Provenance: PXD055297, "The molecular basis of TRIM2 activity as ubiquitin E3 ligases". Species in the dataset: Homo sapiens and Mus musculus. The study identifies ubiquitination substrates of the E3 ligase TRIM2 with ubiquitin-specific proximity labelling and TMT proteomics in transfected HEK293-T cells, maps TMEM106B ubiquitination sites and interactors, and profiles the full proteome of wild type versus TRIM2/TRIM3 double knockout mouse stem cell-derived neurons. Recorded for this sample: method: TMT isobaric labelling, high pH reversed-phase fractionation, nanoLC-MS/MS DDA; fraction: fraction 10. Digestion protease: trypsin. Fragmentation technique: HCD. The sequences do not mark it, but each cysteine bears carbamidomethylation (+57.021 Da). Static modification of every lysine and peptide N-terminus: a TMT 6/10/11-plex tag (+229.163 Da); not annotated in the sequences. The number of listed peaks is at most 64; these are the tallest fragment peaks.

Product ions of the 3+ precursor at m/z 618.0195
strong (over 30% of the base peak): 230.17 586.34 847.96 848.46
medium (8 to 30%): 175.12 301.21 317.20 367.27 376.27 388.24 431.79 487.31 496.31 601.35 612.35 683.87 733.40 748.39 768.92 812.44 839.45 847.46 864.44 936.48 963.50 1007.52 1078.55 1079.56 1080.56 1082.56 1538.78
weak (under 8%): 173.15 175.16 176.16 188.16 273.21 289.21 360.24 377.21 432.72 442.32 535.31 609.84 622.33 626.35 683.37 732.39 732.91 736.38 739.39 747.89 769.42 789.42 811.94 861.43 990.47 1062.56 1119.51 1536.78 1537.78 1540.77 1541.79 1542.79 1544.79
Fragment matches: intact tag at 230.17; a1+ at 289.21; b1+ at 317.20; a2+ at 360.24; y2++ at 367.27; y1+ at 376.27; b2+ at 388.24; y3++ at 431.79; b3+ at 487.31; y4++ at 496.31; b4+ at 601.35; precursor-NH3+++ at 612.35; y6++ at 626.35; y7++ at 683.37; b5+ at 732.39; y8++ at 732.91; b6+ at 861.43; b7+ at 990.47; b8+ at 1119.51
Rank 1: SAVNMEEEKK
Confidence in the match: very strong, 99%
Competing matches: none
Modified residues: only the fixed ones
Theoretical neutral mass: 1851.0380 Da
Explained intensity: 31%
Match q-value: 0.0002
Taxon: Mus musculus
Stretches of unproven order: none